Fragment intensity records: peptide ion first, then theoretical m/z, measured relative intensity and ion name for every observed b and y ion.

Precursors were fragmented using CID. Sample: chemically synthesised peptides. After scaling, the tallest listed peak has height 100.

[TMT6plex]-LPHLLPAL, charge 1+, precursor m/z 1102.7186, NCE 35
343.254 4 b1
577.366 9 b3
690.450 32 b4
760.472 22 y7
803.534 100 b5
900.587 2 b6
971.624 10 b7

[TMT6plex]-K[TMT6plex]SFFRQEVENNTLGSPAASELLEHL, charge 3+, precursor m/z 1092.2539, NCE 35
398.203 3 y3
511.287 3 y4
562.853 1 b5++
583.806 2 y11++
587.428 5 b1
624.372 4 y5
626.882 2 b6++
668.859 1 y13++
674.460 1 b2
691.403 5 b7++
740.937 8 b8++
753.414 4 y6
776.404 1 y15++
805.459 17 b9++
821.529 2 b3
833.426 2 y16++
840.446 7 y7
862.480 10 b10++
897.947 3 y17++
911.483 7 y8
919.502 20 b11++
947.481 13 y18++
968.597 4 b4
970.026 17 b12++
982.520 3 y9
1012.003 3 y19++
1026.568 45 b13++
1055.078 46 b14++
1076.032 3 y20++
1079.573 7 y10
1098.594 22 b15++
1124.698 2 b5
1147.121 3 b16++
1154.082 2 y21++
1166.605 5 y11
1182.639 10 b17++
1218.158 23 b18++
1223.627 12 y12
1227.617 1 y22++
1252.757 9 b6
1261.674 8 b19++
1301.151 1 y23++
1326.195 44 b20++
1336.711 4 y13
1344.667 3 y24++
1381.799 4 b7
1382.737 45 b21++
1437.758 2 y14
1439.279 46 b22++
1480.868 4 b8
1503.800 100 b23++
1551.801 4 y15
1609.910 3 b9
1665.844 3 y16
1723.953 1 b10

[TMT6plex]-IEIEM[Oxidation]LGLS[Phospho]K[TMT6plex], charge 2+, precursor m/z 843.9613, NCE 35
343.254 35 b1
376.276 100 y1
413.735 3 y5++
472.297 47 b2
487.253 5 y6++
543.274 20 y2
585.381 38 b3
608.317 1 y8++
656.358 56 y3
672.838 7 y9++
713.380 47 y4
714.424 66 b4
826.464 92 y5
861.459 25 b5
973.499 20 y6
974.543 50 b6
1031.564 22 b7
1102.542 4 y7
1144.649 28 b8
1215.626 20 y8
1311.647 7 b9
1344.668 7 y9

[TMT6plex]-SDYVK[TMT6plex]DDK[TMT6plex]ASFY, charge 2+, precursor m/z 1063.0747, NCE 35
432.229 18 b2
595.292 6 b3
641.340 12 b7++
694.361 6 b4
819.969 18 b8++
844.477 100 y5
847.464 65 y10++
855.487 35 b9++
899.003 24 b10++
904.977 12 y11++
959.504 76 y6
972.538 41 b11++
1051.619 6 b5
1074.531 6 y7
1166.646 76 b6
1281.673 100 b7
1431.788 12 y8
1693.920 18 y10

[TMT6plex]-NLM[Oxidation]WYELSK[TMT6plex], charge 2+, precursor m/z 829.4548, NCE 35
344.213 53 b1
376.276 41 y1
457.297 68 b2
463.308 71 y2
576.392 99 y3
604.333 46 b3
705.434 63 y4
790.412 38 b4
868.498 90 y5
953.475 28 b5
1054.577 100 y6
1082.518 59 b6
1195.602 31 b7
1201.612 29 y7
1282.634 23 b8
1314.697 20 y8

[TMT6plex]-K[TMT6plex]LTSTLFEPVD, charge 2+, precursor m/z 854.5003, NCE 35
330.166 9 y3
459.209 2 y4
495.323 4 b5++
551.865 17 b6++
587.428 2 b1
606.277 1 y5
625.400 19 b7++
689.921 100 b8++
700.512 2 b2
719.361 1 y6
738.447 33 b9++
787.982 34 b10++
801.560 4 b3
820.409 2 y7
888.592 2 b4
989.640 4 b5
1102.724 9 b6
1249.792 13 b7
1378.835 38 b8

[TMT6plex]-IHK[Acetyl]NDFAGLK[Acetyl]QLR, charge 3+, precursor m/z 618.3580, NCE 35
288.203 4 y2
293.687 2 y4++
325.713 6 b3++
343.254 4 b1
350.229 2 y5++
378.740 3 y6++
382.734 18 b4++
414.259 4 y7++
416.262 12 y3
440.248 100 b5++
480.313 16 b2
487.793 4 y8++
513.782 43 b6++
549.301 72 b7++
577.811 40 b8++
586.367 29 y4
602.328 1 y10++
634.353 6 b9++
650.419 5 b3
687.380 7 y11++
699.451 9 y5
719.406 13 b10++
756.473 70 y6
783.435 13 b11++
827.510 41 y7
839.978 6 b12++
879.489 4 b5
974.578 16 y8
1026.557 2 b6
1089.605 6 y9
1097.594 3 b7
1203.648 3 y10
1267.700 1 b9

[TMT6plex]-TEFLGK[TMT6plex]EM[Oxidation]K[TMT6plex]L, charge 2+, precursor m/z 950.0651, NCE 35
331.218 6 b1
460.260 33 b2
489.360 16 y2
567.850 1 b6++
590.362 13 y6++
607.329 46 b3
632.371 10 b7++
636.395 22 y3
646.904 3 y7++
705.889 4 b8++
720.413 64 b4
765.438 13 y4
777.434 10 b5
784.960 10 y9++
884.518 100 b9++
1122.696 7 y5
1134.692 19 b6
1179.717 35 y6
1263.735 46 b7
1292.801 12 y7
1410.770 9 b8
1439.870 12 y8
1568.912 3 y9

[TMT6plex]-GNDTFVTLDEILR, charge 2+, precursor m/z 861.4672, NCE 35
287.192 3 b1
288.203 2 y2
401.287 23 y3
516.262 100 b3
530.330 94 y4
617.309 11 b4
645.357 7 y5
718.375 1 y12++
758.441 6 y6
764.378 35 b5
863.446 8 b6
958.557 11 y8
964.494 12 b7
1077.578 9 b8
1105.625 13 y9
1192.605 82 b9
1206.673 100 y10
1321.700 29 y11
1434.731 10 b11
1435.743 9 y12
1547.815 14 b12

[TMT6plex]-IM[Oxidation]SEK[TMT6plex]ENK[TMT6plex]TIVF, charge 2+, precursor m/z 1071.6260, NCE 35
343.254 3 b1
490.290 1 b2
577.322 1 b3
706.364 4 b4
718.948 8 y8++
826.985 8 y10++
832.486 19 b8++
836.544 7 y5
883.010 17 b9++
900.503 4 y11++
939.552 61 b10++
950.587 8 y6
989.087 100 b11++
1063.622 1 b5
1079.630 1 y7
1192.665 4 b6
1306.708 3 b7
1436.888 6 y8
1565.930 1 y9
1652.962 2 y10
1799.998 1 y11

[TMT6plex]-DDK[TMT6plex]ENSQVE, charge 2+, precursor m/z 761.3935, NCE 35
345.197 11 b1
460.224 20 b2
473.766 8 b4++
530.787 10 b5++
531.785 1 y7++
574.303 11 b6++
638.333 100 b7++
687.867 58 b8++
817.482 1 b3
946.525 3 b4
1060.568 2 b5
1062.563 19 y7
1147.599 1 b6
1177.590 8 y8
1275.658 2 b7

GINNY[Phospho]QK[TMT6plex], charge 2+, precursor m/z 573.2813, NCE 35
171.113 1 b2
285.156 5 b3
376.276 29 y1
399.199 4 b4
431.207 10 y4++
488.229 100 y5++
504.334 37 y2
544.771 8 y6++
642.228 19 b5
747.364 17 y3
770.287 7 b6
861.407 18 y4
975.450 2 y5